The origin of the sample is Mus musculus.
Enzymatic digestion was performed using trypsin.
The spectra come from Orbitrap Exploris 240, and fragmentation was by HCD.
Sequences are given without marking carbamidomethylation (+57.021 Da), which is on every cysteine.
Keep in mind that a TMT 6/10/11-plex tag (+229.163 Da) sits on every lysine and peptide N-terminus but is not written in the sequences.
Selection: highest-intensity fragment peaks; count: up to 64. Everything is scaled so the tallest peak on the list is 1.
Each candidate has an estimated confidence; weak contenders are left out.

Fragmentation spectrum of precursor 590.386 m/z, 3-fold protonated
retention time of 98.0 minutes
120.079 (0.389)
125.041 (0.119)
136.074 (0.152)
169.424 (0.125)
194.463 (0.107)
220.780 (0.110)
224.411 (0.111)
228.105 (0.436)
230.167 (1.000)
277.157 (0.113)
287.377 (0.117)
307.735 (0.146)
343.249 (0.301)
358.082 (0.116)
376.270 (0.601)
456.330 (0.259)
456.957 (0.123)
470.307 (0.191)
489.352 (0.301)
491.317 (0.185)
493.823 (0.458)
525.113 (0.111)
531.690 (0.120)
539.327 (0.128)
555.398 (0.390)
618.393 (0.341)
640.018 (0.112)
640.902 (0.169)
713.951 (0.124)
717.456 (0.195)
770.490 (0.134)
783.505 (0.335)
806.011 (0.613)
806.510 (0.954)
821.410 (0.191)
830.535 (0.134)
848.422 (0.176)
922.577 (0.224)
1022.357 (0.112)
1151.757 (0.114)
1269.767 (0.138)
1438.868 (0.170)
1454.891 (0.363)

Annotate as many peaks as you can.
y1 +K 376.270, y2 +L 489.352, y3 +E 618.393, y4 +V 717.456, y5 +L 830.535, y6++ +R 493.823, y10++ 713.951, b1 +L 343.249, b2 +I 456.330, b3 +V 555.398, b5 +LD 783.505, b6++ +R 470.307, b8 +LV 1151.757, b9++ +E 640.902, b6-NH3 922.577, cleaved tag 230.167

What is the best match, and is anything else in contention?
LIVLDRLVELK (secure)

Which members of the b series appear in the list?
b1, b2, b3, b5, b6, b8 and b9.

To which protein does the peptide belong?
Coatomer subunit beta (Copb1, Q9JIF7), residues 299 to 309.

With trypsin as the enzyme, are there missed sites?
1 missed, following R6.

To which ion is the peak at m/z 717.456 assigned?
The signal at m/z 717.456 corresponds to y4, namely the last 4 residues (VELK), charge 1+.